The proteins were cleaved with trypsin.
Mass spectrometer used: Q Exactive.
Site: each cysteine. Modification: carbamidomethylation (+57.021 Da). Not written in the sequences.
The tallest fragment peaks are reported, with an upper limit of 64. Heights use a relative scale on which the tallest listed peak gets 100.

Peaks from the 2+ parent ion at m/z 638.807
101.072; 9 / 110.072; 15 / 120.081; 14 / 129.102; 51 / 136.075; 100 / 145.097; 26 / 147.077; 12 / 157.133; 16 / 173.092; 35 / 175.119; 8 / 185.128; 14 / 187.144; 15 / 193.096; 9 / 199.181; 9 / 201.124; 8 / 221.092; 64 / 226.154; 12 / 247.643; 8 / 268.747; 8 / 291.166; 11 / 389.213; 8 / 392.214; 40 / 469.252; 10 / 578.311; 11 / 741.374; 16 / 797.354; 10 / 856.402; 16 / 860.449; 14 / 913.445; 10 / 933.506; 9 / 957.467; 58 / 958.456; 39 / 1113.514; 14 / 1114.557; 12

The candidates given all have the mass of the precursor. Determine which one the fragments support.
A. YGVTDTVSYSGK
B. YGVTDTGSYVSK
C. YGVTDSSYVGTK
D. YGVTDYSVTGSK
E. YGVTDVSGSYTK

D

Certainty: near certain
Peak assignments:
- y1-H2O, 129.102
- immonium Y, 136.075
- a2, 193.096
- int(VT), 201.124
- b2, 221.092
- y3, 291.166
- y4, 392.214
- y6, 578.311
- y7, 741.374
- y8, 856.402
- y9, 957.467